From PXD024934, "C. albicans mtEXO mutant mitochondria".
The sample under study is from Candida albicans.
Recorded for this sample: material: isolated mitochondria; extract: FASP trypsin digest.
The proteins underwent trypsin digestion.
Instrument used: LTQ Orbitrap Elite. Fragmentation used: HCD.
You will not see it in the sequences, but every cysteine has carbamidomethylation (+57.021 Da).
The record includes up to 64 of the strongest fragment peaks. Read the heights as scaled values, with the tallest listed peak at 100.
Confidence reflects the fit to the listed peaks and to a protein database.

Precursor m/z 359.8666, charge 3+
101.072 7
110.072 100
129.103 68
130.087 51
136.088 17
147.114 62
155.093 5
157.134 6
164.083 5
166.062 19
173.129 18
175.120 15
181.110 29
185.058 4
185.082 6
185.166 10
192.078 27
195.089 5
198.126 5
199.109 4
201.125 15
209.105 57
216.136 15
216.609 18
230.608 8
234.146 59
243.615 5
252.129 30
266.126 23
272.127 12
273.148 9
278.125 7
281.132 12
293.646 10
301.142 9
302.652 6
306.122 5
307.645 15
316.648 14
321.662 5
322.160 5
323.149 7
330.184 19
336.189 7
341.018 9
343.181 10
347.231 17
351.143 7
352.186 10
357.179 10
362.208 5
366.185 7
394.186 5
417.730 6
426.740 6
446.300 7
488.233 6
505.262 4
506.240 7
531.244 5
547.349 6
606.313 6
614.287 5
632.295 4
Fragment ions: y1 +K = 147.114, y2 +S = 234.146, y3 +I = 347.231, y4 +V = 446.300, y5 +T = 547.349, y9^3 = 336.189, b2 +AH = 209.105, b4 +QG = 394.186, b5 +H = 531.244, b5^2 = 266.126, b6 +T = 632.295, b6^2 = 316.648, b7^2 +V = 366.185, y1-H2O = 129.103, y1-NH3 = 130.087, y2-H2O = 216.136, b6-H2O = 614.287, b6-H2O^2 = 307.645, b7-H2O^2 = 357.179, a2 = 181.110, internal TV-CO = 173.129, internal GH = 195.089, internal TV = 201.125, internal HQG = 323.149, immonium Q = 101.072, immonium H = 110.072
Suggested sequence: AHQGHTVISK [99%]
PTMs: none | Explained intensity: 63% | Bond coverage: 8 of 9 | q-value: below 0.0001 | Protein: Acetyl-CoA carboxylase (ACC1, A0A1D8PRR7) | Position in protein: 92-101 | Precursor neutral mass: 1076.578 Da